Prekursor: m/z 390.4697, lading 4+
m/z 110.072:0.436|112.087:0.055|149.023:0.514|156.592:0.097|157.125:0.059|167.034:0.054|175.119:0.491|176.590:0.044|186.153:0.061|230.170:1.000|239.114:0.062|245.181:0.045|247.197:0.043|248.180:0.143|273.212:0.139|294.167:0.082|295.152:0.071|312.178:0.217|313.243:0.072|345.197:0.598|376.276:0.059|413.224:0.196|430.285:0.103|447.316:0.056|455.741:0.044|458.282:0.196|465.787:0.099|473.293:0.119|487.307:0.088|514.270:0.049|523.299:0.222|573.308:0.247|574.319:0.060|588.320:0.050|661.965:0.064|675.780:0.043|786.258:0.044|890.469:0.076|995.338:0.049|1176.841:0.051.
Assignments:
110.072,immonium H
112.087,immonium R-NH3
156.592,y2(2+)
175.119,y1
230.170,cleaved tag
239.114,int(TH)
294.167,y2-H2O
295.152,y2-NH3
312.178,y2
345.197,b1
413.224,y3
430.285,a2
458.282,b2
465.787,b4(2+)
473.293,int(DK[TMT6plex])
514.270,y4
523.299,b5(2+)
573.308,b3
588.320,int(DK[TMT6plex]D)
Best candidate: [TMT6plex]-DLDK[TMT6plex]DTTHR (confidence 99%)
Molecular formula: C60[13C]8H113N17[15N]2O22 | Matched intensity: 71% | Bond coverage: 8 of 8 | Precursor neutral mass: 1557.850 Da | Order not fixed by the main ion series: none

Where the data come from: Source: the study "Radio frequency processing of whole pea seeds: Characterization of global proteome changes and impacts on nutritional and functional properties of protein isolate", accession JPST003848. Source species: Lathyrus oleraceus subsp. oleraceus. Recorded for this sample: material: seed protein isolate. Proteolytic enzyme: trypsin. Run on Q Exactive, fragmented with HCD.